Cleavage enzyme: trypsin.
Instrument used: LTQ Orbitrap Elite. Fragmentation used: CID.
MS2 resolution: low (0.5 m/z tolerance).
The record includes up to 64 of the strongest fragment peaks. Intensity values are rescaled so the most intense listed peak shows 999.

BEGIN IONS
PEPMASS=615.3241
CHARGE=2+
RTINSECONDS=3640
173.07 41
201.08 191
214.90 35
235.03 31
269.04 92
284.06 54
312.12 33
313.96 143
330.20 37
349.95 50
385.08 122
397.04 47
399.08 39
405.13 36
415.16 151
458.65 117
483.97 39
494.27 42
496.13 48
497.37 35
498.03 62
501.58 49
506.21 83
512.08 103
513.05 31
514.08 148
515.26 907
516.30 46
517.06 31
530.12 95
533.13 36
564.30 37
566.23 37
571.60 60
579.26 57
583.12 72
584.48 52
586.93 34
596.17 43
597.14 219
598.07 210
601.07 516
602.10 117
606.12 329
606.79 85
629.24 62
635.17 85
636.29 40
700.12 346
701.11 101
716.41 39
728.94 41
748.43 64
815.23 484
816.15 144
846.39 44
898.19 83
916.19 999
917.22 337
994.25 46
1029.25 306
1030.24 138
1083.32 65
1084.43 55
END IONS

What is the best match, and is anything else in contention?
SLITDVSETHK - near certain

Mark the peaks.
m/z 916.19: y8
m/z 515.26: y9++
m/z 601.07: y5
m/z 815.23: y7
m/z 700.12: y6
m/z 917.22: y8 isotope
m/z 606.12: p-H2O++
m/z 1029.25: y9
m/z 201.08: b2
m/z 415.16: b4
m/z 514.08: y4
m/z 816.15: y7 isotope
m/z 313.96: b3
m/z 1030.24: y9 isotope
m/z 385.08: y3
m/z 602.10: y5 isotope
m/z 458.65: y8++
m/z 512.08: b5-H2O
m/z 701.11: y6 isotope
m/z 530.12: b5
m/z 506.21: y9-H2O++
m/z 898.19: y8-H2O
m/z 583.12: y5-H2O
m/z 1083.32: b10
m/z 629.24: b6
m/z 571.60: y10++
m/z 1084.43: b10 isotope
m/z 284.06: y2
m/z 496.13: y4-H2O
m/z 397.04: b4-H2O
m/z 173.07: a2
m/z 716.41: b7
m/z 513.05: b5-H2O isotope

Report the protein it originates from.
Ribonuclease D (rnd, P09155), residues 312 to 322.

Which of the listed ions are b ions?
b2, b3, b4, b5, b6, b7 and b10.